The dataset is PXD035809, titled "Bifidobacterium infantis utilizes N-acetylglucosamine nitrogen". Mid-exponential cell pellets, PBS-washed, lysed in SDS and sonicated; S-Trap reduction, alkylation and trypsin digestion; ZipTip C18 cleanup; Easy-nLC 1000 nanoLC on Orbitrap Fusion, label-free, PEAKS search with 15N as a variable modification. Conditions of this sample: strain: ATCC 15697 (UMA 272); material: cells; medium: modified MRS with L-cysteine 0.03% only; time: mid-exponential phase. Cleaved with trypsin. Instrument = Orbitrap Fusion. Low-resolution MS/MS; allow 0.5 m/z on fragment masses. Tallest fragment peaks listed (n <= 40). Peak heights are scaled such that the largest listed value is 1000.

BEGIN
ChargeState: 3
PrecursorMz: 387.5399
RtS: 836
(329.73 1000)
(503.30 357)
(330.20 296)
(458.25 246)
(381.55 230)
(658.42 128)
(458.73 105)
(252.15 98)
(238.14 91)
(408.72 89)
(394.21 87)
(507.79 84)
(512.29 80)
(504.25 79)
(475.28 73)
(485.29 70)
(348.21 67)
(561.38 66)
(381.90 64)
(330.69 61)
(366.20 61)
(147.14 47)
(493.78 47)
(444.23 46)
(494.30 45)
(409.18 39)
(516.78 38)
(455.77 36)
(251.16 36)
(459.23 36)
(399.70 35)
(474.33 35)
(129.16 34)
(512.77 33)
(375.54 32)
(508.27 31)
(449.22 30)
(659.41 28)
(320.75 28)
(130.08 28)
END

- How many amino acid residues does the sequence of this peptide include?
  It has 10 residues.

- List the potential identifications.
  HIDHPSEVVK 99%

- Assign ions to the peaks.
  329.73  y(6)++
503.30  b(4)
458.25  b(8)++
381.55  precursor-H2O+++
658.42  y(6)
252.15  b(4)++
238.14  y(4)++
408.72  b(7)++
507.79  b(9)++
512.29  y(9)++
504.25  b(4) M+1
475.28  a(4)
485.29  b(4)-H2O
348.21  b(3)-H2O
561.38  y(5)
366.20  b(3)
147.14  y(1)
455.77  y(8)++
251.16  b(2)
474.33  y(4)
129.16  y(1)-H2O
659.41  y(6) M+1

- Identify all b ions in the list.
  b2, b3, b4, b7, b8 and b9.

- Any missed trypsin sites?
  Count: 0.

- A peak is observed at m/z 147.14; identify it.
  The peak at m/z 147.14 belongs to y(1), i.e. the last residue (K), charge 1+.